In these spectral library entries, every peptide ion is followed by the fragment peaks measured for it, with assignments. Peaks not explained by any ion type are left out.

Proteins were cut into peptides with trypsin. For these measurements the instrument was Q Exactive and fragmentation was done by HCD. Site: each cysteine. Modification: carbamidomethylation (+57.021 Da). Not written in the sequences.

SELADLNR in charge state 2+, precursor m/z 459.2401
84.045 : 112 "imm E-H2O"
86.097 : 1000 "imm L/I"
87.056 : 35 "imm N"
88.040 : 45 "imm D"
102.056 : 139 "imm E"
175.120 : 101 "y1"
189.088 : 370 "a2"
199.072 : 23 "b2-H2O"
217.083 : 539 "b2"
289.162 : 27 "y2"
300.157 : 29 "int LAD"
330.166 : 66 "b3"
351.203 : 33 "y6²⁺"
402.248 : 126 "y3"
517.276 : 206 "y4"
588.313 : 357 "y5"
701.398 : 404 "y6"
Probability: 0.99

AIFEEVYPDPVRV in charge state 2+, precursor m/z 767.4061
120.081 : 409 "imm F"
136.076 : 266 "imm Y"
157.134 : 242 "a2"
185.129 : 204 "b2"
197.129 : 44 "int PV"
201.124 : 71 "int EV-CO"
229.119 : 48 "int EV"
249.124 : 114 "int FE-CO"
259.094 : 42 "int EE"
274.188 : 81 "y2"
277.119 : 277 "int FE"
332.199 : 110 "b3"
358.163 : 46 "int EEV"
406.163 : 247 "int FEE"
461.240 : 100 "b4"
470.310 : 716 "y4"
505.232 : 103 "int FEEV"
562.291 : 49 "a5"
585.338 : 48 "y5"
590.284 : 142 "b5"
661.359 : 54 "a6"
682.391 : 1000 "y6"
689.352 : 142 "b6"
824.422 : 38 "a7"
845.456 : 863 "y7"
852.420 : 39 "b7"
944.524 : 344 "y8"
1073.568 : 287 "y9"
1202.611 : 217 "y10"
1349.680 : 194 "y11"
Probability: 0.99

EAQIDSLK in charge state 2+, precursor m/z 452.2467
84.045 : 300 "imm E-H2O"
84.082 : 344 "imm K-NH3"
86.097 : 1000 "imm L/I"
88.040 : 78 "imm D"
101.072 : 463 "imm Q"
102.056 : 237 "a1"
129.103 : 507 "y1-H2O"
130.087 : 147 "y1-NH3"
147.113 : 422 "y1"
173.093 : 224 "a2"
173.130 : 40 "int SL-CO"
183.077 : 396 "b2-H2O"
183.113 : 55 "int SL-H2O"
200.104 : 165 "int AQ"
201.088 : 49 "b2"
201.124 : 203 "int SL"
229.119 : 57 "int ID"
242.187 : 39 "y2-H2O"
260.198 : 78 "y2"
298.142 : 35 "int IDS-H2O"
311.136 : 785 "b3-H2O"
316.151 : 71 "int IDS"
329.147 : 38 "b3"
343.199 : 287 "y6-H2O²⁺"
347.230 : 267 "y3"
352.204 : 51 "y6²⁺"
444.246 : 114 "y4-H2O"
462.258 : 716 "y4"
575.342 : 500 "y5"
686.375 : 255 "y6-NH3"
703.401 : 142 "y6"
774.439 : 41 "y7"
Probability: 0.99